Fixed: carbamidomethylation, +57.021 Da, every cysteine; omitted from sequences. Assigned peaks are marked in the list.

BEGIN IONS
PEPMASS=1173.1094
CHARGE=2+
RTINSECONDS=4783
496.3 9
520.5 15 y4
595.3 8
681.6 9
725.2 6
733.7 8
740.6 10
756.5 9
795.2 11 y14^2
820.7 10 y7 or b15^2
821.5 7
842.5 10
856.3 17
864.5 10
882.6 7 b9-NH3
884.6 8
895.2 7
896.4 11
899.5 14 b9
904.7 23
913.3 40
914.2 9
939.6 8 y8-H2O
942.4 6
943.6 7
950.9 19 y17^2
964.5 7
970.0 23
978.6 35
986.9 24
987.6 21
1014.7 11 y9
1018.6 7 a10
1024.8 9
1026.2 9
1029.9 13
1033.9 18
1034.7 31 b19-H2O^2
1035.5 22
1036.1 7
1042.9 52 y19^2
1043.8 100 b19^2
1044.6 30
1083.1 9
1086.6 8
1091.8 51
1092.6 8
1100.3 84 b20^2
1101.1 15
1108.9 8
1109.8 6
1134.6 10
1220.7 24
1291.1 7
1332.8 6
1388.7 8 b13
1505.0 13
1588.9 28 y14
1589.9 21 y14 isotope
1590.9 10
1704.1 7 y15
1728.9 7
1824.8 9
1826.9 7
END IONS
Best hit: NFPSPVDAAFRQ(deam)GHNSVFLIK
P(correct): 80%
Close rivals: NFPSPVDAAFRQGHN(deam)SVFLIK (15%)
The doubt is over which residue is modified.
Protein match: Hemopexin (HPX, P02790); Taxon: Homo sapiens

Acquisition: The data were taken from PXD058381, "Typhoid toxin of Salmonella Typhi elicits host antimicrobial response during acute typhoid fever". Sample from Homo sapiens. Sample conditions: material: blood plasma, immunodepleted of 14 abundant proteins. Digestion: trypsin. The measurements used LTQ Orbitrap Elite as the mass spectrometer and CID for fragmentation. Fragment masses are of low resolution, good to about 0.5 m/z.